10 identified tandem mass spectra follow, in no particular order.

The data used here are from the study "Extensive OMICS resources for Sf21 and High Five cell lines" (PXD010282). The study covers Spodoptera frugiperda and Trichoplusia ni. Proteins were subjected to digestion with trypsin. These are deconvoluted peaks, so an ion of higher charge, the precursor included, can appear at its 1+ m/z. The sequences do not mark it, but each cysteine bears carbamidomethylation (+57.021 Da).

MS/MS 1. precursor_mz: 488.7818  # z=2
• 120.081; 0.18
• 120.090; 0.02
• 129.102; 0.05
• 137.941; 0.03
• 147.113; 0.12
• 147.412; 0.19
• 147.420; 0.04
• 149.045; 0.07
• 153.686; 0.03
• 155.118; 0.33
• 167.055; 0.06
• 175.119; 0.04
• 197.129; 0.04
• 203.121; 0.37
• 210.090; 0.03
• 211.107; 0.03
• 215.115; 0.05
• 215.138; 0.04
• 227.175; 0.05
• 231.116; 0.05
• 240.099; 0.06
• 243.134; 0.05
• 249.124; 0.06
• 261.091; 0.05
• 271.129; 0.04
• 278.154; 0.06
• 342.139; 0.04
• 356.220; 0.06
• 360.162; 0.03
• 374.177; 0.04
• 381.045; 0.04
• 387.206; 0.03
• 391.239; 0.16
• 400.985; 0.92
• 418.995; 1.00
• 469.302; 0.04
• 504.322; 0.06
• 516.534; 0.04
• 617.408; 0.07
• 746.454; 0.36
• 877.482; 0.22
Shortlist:
  VMEIILMK 99%
Mass error: -0.7 ppm; Bonds covered: 7 of 7; Stretches of unproven order: none
Assigned peaks: 129.102: y1-H2O; 147.113: y1; 203.121: a2; 231.116: b2; 278.154: y2; 356.220: int(EII); 360.162: b3; 374.177: int(MEI); 391.239: y3; 469.302: int(EIIL); 504.322: y4; 617.408: y5; 746.454: y6; 877.482: y7

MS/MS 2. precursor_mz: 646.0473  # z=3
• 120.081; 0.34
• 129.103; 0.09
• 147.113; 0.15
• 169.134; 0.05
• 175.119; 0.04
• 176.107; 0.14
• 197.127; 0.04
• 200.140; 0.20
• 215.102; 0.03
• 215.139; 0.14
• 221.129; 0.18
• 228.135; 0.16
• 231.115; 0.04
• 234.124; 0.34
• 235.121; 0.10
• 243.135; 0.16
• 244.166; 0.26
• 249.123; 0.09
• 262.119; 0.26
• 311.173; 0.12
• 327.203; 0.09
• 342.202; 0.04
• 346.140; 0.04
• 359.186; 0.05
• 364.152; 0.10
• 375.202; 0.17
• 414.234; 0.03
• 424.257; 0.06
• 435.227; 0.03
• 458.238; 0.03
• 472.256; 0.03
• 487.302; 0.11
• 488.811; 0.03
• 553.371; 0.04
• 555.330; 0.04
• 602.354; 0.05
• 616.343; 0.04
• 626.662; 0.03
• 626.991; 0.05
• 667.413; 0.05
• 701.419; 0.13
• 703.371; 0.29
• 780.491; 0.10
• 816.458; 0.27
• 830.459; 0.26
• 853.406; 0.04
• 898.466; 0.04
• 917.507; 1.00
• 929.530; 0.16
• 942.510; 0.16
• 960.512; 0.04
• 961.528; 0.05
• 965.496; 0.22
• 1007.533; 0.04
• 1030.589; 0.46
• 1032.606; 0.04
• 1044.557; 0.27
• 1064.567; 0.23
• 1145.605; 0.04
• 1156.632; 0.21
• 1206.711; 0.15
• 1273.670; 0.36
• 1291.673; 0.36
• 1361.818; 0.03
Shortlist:
  LEVPHPISSPVINPVIPK 90%
Mass error: +0.4 ppm; Bonds covered: 8 of 17; Stretches of unproven order: L1-E2, P4-S9, P10-V11, P14-I16
Assigned peaks: 129.103: y1-H2O; 147.113: y1; 215.139: a2; 243.135: b2; 244.166: y2; 342.202: b3; 488.811: y9²⁺; 553.371: y5; 667.413: y6; 780.491: y7; 942.510: b9-H2O; 960.512: b9; 1156.632: b11

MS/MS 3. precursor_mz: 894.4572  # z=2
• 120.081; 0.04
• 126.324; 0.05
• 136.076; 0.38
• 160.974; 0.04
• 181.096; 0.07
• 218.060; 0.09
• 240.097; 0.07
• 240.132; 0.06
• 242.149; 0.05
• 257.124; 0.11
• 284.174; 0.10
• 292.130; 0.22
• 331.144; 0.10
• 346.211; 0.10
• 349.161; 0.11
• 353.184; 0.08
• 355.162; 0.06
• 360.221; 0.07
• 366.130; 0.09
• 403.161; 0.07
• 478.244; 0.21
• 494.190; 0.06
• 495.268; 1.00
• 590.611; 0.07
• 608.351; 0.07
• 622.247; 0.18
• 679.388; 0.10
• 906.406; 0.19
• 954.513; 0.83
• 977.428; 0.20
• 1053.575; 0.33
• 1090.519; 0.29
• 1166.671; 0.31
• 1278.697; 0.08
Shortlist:
  SDYQQLVFQALPNHK 99%
Mass error: -0.2 ppm; Bonds covered: 9 of 14; Protein: DNA-directed RNA polymerase subunit (LOC113498815, A0A7E5W2L6); Stretches of unproven order: S1-Y3, F8-Q9, P12-N13, H14-K15
Assigned peaks: 120.081: imm(F); 136.076: imm(Y); 242.149: int(QL); 257.124: int(QQ); 284.174: y2; 292.130: int(YQ); 349.161: int(PNH); 366.130: b3; 478.244: y4-NH3; 494.190: b4; 495.268: y4; 608.351: y5; 622.247: b5; 679.388: y6; 954.513: y8; 1053.575: y9; 1166.671: y10

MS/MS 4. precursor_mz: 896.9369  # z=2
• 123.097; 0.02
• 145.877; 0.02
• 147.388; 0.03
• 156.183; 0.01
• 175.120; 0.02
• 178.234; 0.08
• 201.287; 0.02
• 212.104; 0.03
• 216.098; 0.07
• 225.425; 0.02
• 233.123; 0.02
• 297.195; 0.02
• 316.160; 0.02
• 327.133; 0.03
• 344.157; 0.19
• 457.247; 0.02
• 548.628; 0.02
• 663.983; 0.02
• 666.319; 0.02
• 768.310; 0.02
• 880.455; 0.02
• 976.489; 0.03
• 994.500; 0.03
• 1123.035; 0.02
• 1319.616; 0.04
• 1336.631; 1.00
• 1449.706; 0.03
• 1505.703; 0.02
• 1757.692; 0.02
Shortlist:
  TNQLPNMNTLYQAER 99%
Mass error: +1.0 ppm; Bonds covered: 7 of 14; Protein: DNA polymerase epsilon catalytic subunit (LOC113505019, A0A7E5WSR5); Stretches of unproven order: T1-N2, P5-M7, T9-L10, Y11-E14
Assigned peaks: 175.120: y1; 212.104: int(PN); 216.098: b2; 316.160: a3; 327.133: b3-NH3; 344.157: b3; 457.247: b4; 666.319: y5; 880.455: y7; 976.489: y8-H2O; 994.500: y8; 1319.616: y11-NH3; 1336.631: y11; 1449.706: y12

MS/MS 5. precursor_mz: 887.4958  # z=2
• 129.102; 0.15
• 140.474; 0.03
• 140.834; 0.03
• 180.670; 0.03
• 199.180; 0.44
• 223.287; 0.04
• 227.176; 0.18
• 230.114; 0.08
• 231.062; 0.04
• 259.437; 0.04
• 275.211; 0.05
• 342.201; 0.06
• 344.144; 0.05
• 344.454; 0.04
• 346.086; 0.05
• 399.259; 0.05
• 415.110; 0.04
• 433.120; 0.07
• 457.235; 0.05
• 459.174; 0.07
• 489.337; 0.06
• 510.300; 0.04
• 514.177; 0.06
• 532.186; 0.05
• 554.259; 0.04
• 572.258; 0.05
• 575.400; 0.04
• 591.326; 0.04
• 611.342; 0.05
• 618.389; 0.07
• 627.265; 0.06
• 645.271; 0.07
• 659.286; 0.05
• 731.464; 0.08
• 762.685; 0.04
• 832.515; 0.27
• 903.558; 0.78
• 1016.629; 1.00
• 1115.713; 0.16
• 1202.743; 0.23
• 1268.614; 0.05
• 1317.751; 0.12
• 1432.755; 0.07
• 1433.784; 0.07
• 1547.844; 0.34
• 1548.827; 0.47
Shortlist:
  ILDDDSVIATLETLKK 99%
Mass error: -0.1 ppm; Bonds covered: 12 of 15; Stretches of unproven order: T13-L14
Assigned peaks: 129.102: y1-H2O; 199.180: a2; 227.176: b2; 231.062: int(DD); 275.211: y2; 342.201: b3; 344.144: int(LDD); 399.259: int(IATL); 433.120: int(DDDS); 457.235: b4; 459.174: int(LDDD); 489.337: y4; 572.258: b5; 618.389: y5; 659.286: b6; 731.464: y6; 832.515: y7; 903.558: y8; 1016.629: y9; 1115.713: y10; 1202.743: y11; 1317.751: y12; 1547.844: y14

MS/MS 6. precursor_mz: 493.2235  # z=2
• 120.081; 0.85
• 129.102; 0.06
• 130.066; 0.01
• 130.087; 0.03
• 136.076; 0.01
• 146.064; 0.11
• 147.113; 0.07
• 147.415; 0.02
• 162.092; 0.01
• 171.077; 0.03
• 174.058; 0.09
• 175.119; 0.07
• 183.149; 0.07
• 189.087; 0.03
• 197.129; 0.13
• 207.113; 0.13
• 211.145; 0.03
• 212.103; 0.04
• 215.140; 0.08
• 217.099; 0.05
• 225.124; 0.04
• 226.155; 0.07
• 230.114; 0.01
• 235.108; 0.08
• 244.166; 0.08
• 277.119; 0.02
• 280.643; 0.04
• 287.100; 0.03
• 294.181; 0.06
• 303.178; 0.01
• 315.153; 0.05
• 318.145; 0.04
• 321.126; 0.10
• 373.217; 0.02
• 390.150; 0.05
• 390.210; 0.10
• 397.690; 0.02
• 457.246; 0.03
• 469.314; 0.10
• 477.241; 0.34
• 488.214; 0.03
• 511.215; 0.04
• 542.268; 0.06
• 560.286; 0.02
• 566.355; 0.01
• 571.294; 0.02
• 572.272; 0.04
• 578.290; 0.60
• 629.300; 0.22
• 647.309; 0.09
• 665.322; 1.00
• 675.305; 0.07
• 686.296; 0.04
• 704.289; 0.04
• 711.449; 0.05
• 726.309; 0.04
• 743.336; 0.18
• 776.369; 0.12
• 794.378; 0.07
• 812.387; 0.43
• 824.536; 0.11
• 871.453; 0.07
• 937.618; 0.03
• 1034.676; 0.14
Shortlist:
  [Acetyl]-MFSTSSQR 99%
Mass error: -1.0 ppm; Bonds covered: 7 of 7; Stretches of unproven order: none
Assigned peaks: 120.081: imm(F); 146.064: a1; 171.077: int(ST-H2O); 174.058: b1; 175.119: y1; 189.087: int(ST); 207.113: int(FS-CO); 217.099: int(FS-H2O); 235.108: int(FS); 280.643: y5-H2O²⁺; 303.178: y2; 321.126: b2; 390.150: b3-H2O; 390.210: y3; 397.690: y7-H2O²⁺; 477.241: y4; 578.290: y5; 647.309: y6-H2O; 665.322: y6; 794.378: y7-H2O; 812.387: y7

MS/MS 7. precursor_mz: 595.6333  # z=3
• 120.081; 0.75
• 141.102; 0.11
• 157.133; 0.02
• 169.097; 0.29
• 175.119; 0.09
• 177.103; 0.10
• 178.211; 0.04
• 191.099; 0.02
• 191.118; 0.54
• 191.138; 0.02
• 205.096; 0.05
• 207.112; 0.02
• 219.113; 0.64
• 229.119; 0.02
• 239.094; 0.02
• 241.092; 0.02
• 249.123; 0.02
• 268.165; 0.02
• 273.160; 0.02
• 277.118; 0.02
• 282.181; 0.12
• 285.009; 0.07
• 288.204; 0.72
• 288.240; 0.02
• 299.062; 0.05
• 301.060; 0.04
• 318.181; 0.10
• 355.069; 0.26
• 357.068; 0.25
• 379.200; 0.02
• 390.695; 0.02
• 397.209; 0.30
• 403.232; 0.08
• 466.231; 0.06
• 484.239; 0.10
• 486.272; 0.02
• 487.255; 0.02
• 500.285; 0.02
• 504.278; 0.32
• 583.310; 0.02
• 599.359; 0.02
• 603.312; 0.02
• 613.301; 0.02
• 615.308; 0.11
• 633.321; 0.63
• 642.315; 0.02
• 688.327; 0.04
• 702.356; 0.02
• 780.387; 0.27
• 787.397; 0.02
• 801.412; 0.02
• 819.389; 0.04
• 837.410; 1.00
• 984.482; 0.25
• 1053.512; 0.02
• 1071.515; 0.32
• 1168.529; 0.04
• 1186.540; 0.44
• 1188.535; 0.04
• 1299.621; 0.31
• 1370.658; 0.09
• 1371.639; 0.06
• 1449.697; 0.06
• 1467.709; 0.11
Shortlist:
  AFVPAIDSFGFETDLR 99%
Mass error: -0.0 ppm; Bonds covered: 14 of 15; Stretches of unproven order: A1-F2
Assigned peaks: 120.081: imm(F); 141.102: int(PA-CO); 169.097: int(PA); 175.119: y1; 177.103: int(FG-CO); 191.118: a2; 205.096: int(FG); 219.113: b2; 229.119: int(ID); 249.123: int(FE-CO); 268.165: int(VPA); 277.118: int(FE); 282.181: int(PAI); 288.204: y2; 318.181: b3; 390.695: y6²⁺; 397.209: int(PAID); 403.232: y3; 484.239: int(PAIDS); 486.272: b5; 487.255: y4-NH3; 504.278: y4; 599.359: b6; 615.308: y5-H2O; 633.321: y5; 780.387: y6; 801.412: b8; 837.410: y7; 984.482: y8; 1053.512: y9-H2O; 1071.515: y9; 1168.529: y10-H2O; 1186.540: y10; 1299.621: y11; 1370.658: y12; 1449.697: y13-H2O; 1467.709: y13

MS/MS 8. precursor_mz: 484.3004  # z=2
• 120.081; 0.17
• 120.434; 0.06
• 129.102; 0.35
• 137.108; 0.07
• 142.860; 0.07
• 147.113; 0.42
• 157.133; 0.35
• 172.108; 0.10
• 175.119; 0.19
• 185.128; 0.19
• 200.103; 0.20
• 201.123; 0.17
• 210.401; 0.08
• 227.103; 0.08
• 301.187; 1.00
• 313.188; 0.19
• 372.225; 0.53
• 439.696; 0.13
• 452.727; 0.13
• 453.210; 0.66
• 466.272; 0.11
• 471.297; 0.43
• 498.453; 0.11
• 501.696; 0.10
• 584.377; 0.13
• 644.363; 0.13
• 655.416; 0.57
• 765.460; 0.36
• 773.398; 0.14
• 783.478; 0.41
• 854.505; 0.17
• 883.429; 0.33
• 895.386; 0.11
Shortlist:
  IAQAIVAPGK 99%
Mass error: +0.0 ppm; Bonds covered: 8 of 9; Stretches of unproven order: P8-G9
Assigned peaks: 129.102: y1-H2O; 147.113: y1; 157.133: a2; 172.108: int(AQ-CO); 185.128: b2; 200.103: int(AQ); 301.187: y3; 313.188: b3; 372.225: y4; 471.297: y5; 584.377: y6; 655.416: y7; 783.478: y8; 854.505: y9

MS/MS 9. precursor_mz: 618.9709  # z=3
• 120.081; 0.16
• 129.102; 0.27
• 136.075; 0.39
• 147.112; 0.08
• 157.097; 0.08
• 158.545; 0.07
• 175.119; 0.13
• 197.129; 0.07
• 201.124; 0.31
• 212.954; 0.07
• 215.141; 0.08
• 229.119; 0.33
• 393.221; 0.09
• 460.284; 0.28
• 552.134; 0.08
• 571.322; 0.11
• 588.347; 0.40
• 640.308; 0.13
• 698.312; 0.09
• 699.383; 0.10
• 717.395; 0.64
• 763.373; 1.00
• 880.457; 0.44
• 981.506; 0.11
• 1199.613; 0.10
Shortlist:
  KNPDQGFSTYEQATIR 90%
Mass error: +0.0 ppm; Bonds covered: 7 of 15; Protein: Pre-mRNA-splicing factor SYF2 (LOC113497320, A0A7E5VWH1); Stretches of unproven order: K1-G6, F7-S8, A13-I15
Assigned peaks: 120.081: imm(F); 136.075: imm(Y); 175.119: y1; 197.129: int(TI-H2O); 215.141: int(TI); 460.284: y4; 571.322: y5-NH3; 588.347: y5; 640.308: b6; 698.312: b12²⁺; 699.383: y6-H2O; 717.395: y6; 880.457: y7; 981.506: y8

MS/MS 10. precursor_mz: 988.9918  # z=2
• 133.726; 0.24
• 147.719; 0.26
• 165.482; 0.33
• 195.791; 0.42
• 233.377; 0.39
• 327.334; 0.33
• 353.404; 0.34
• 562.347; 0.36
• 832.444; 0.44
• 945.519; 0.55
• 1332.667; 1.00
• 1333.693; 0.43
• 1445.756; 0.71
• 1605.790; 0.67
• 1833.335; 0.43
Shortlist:
  AATQCICNLLQSEEVIK 90%
Mass error: -0.8 ppm; Bonds covered: 5 of 16; Protein: Protein unc-45 homolog B (LOC113496325, A0A7E5VSH6); Stretches of unproven order: A1-Q4, C7-L9, Q11-K17
Assigned peaks: 832.444: y7; 945.519: y8; 1332.667: y11; 1445.756: y12; 1605.790: y13